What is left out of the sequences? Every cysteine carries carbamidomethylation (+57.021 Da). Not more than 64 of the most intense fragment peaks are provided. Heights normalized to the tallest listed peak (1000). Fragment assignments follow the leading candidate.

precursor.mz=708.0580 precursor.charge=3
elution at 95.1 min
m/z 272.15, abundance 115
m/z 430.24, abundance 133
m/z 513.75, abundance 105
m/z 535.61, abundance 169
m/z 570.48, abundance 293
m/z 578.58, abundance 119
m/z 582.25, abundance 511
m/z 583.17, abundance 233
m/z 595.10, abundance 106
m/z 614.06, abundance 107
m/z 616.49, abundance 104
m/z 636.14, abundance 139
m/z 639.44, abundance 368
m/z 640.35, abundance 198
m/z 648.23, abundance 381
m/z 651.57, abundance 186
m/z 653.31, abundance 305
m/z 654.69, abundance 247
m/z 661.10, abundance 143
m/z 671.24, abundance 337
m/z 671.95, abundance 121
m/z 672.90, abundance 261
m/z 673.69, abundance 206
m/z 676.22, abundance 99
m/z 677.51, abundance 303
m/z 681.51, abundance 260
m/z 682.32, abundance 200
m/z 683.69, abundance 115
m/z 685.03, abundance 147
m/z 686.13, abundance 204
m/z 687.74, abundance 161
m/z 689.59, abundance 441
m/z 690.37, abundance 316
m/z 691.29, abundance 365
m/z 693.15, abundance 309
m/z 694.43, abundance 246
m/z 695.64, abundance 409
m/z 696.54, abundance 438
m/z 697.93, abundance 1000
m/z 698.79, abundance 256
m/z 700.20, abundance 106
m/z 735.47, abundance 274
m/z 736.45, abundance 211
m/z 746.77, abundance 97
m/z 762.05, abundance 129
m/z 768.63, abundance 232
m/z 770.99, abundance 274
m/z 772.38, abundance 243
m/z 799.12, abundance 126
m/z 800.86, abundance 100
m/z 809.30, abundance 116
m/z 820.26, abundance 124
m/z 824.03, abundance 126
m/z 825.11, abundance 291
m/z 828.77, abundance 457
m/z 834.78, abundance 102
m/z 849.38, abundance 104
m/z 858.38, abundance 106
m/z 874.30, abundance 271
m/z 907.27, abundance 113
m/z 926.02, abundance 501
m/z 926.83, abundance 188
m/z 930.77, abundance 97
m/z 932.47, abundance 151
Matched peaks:
y2 +PR 272.15
y5 +PNV 582.25
y6 +A 653.31
y8 +VG 809.30
b4 430.24
b6 +QI 671.24
b10^2 570.48
b11^2 +S 614.06
b14^2 +SVG 735.47
b15^2 +A 770.99
b18^2 +PNV 926.02
b13-H2O^2 697.93
y5 isotope 583.17
Peptide matches:
1) TSLQQINQLLSSVGAPNVPR	probable
Modified residues: none; Calculated monoisotopic mass: 2121.1542 Da; Precursor error: -1.0 ppm; Intensity explained: 29%; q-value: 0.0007; Order not fixed by the main ion series: T1-Q4, Q5-I6, N7-L10, V13-G14, P16-V18, P19-R20

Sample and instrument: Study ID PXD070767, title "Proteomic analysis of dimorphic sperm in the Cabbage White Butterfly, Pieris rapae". Sample source (organism): Pieris rapae rapae. Sample details: health: wild-caught adult male. Enzymatic digestion was performed using trypsin. Instrument: Orbitrap Fusion Lumos, CID. MS2 resolution: low (0.5 m/z tolerance).